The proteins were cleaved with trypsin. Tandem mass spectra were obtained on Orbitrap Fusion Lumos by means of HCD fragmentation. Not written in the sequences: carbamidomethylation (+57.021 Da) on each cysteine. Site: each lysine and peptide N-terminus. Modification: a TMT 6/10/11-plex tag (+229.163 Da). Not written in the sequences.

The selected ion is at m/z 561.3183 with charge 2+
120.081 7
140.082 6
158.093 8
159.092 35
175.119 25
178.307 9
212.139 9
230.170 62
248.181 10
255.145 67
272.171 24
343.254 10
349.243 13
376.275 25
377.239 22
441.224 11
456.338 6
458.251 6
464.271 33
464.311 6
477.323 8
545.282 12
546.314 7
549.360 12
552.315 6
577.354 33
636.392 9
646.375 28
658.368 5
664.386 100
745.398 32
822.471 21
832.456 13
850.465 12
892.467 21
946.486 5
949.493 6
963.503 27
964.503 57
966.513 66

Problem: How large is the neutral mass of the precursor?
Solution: It is 1120.622 Da, since (m/z − 1.00728) × 2 gives that value.

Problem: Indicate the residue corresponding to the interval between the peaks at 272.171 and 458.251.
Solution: The separation is 186.080, consistent with tryptophan (W) at residue mass 186.079.

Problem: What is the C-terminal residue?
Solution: Arginine (R)

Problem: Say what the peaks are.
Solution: {"664.386": "b4", "255.145": "y2-NH3", "230.170": "cleaved tag", "159.092": "imm(W)", "577.354": "b3", "464.271": "b2", "745.398": "y6", "646.375": "b4-H2O", "175.119": "y1", "272.171": "y2", "377.239": "b1", "822.471": "a5", "832.456": "b5-H2O", "349.243": "a1", "549.360": "a3", "850.465": "b5", "545.282": "y4", "441.224": "y3-NH3", "636.392": "a4", "158.093": "y1-NH3", "120.081": "imm(F)", "458.251": "y3", "552.315": "precursor-H2O 2+", "658.368": "y5"}

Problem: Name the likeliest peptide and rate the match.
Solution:
1) FSISWPR (confidence 0.99)